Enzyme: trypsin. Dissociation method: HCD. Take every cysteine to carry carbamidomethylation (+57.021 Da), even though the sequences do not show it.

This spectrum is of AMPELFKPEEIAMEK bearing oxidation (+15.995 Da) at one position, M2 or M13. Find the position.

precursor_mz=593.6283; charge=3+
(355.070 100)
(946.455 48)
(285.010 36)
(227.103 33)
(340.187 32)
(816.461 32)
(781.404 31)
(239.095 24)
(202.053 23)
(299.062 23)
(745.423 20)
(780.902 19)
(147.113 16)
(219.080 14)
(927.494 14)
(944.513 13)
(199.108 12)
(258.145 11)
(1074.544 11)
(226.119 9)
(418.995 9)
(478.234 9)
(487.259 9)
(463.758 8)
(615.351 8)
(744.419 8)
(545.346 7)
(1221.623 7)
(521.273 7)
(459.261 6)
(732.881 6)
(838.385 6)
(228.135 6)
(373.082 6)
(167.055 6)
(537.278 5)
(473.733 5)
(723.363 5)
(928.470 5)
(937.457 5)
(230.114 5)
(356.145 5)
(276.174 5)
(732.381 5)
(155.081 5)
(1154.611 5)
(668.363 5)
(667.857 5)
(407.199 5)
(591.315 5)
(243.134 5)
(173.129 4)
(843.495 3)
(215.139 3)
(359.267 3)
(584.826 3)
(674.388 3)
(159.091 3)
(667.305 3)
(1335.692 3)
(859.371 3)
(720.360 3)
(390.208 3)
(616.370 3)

Position of the modification: M2. Written out: AM[+15.9949]PELFKPEEIAMEK. Compatible with b2 at 219.080, y13^2 at 780.902 and y8 at 946.455: M2. Not compatible: M13.

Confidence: firm
Matched peaks:
147.113	y1
155.081	b2-64
219.080	b2
258.145	y2-18
340.187	int(PEL)
356.145	int(PEE)
407.199	y3
473.733	y8^2
478.234	y4
487.259	int(PELF)
591.315	y5
615.351	int(PELFK)
667.857	y11^2
668.363	y11^2 iso1
720.360	y6
723.363	y12-18^2
732.381	y12^2
732.881	y12^2 iso1
780.902	y13^2
781.404	y13^2 iso1
946.455	y8
1074.544	y9
1221.623	y10
Apparently also in the isolation window: GSVQAAEWLVK (2+, m/z 594.33): y3 359.267, y4 545.346, y5 674.388, y6 745.423, y7 816.461